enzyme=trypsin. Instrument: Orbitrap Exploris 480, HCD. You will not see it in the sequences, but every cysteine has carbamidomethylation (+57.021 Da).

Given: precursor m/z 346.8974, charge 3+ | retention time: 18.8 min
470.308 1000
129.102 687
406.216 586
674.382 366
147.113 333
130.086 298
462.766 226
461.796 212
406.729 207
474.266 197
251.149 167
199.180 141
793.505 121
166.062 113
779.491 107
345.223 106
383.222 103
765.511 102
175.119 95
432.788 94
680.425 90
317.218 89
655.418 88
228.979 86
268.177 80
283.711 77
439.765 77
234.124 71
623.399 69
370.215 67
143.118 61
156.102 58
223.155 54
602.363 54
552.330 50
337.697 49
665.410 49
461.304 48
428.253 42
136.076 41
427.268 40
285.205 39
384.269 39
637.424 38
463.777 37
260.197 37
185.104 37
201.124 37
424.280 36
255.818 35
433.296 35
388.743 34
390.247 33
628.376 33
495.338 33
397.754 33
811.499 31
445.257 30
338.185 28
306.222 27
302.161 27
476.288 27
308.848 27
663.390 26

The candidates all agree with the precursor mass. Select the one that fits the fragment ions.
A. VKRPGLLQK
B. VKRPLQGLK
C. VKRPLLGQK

It is B, VKRPLQGLK.

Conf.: 0.99
Ion assignments:
- 129.102: y1-H2O
- 130.086: y1-NH3
- 147.113: y1
- 260.197: y2
- 317.218: y3
- 384.269: b3
- 390.247: b7++
- 427.268: y4-H2O
- 428.253: y4-NH3
- 461.796: y8-NH3++
- 470.308: y8++
- 495.338: KRPL internal
- 655.418: y6
- 779.491: b7